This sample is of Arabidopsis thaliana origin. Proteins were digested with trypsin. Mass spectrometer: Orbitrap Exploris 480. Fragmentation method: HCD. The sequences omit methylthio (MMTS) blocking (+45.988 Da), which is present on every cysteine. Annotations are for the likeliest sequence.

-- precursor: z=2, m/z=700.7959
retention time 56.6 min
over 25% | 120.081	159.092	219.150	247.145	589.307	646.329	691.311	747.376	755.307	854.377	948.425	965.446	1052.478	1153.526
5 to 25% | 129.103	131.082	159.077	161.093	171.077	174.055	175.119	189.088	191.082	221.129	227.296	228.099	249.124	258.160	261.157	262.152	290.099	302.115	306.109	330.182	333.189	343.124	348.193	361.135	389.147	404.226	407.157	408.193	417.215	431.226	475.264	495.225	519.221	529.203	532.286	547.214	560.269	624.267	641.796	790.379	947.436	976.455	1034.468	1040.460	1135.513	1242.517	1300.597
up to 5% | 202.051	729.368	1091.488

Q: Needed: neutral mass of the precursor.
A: 1399.577 Da, from (m/z − 1.00728) × 2.

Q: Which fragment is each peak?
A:
y1-H2O 129.103
a2 131.082
b2 159.077
immonium W 159.092
b3-H2O 228.099
y2 261.157
b4-H2O 343.124
b4 361.135
y3 408.193
y4-CH4SO 431.226
y4 495.225
a5 519.221
b5-H2O 529.203
b5 547.214
y5-CH4SO 560.269
y5 624.267
y6-CH4SO 691.311
y6 755.307
y7-CH4SO 790.379
y7 854.377
y8-CH4SO 976.455
y8 1040.460
y9-CH4SO 1091.488
y10 1242.517

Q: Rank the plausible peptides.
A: ASSDWVMESM[+15.9949]NK
Posterior probability: 0.99

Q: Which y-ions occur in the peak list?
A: y2, y3, y4, y5, y6, y7, y8 and y10.

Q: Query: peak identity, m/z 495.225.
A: m/z 495.225 is due to y4, that is, the last 4 residues (SMNK), charge 1+.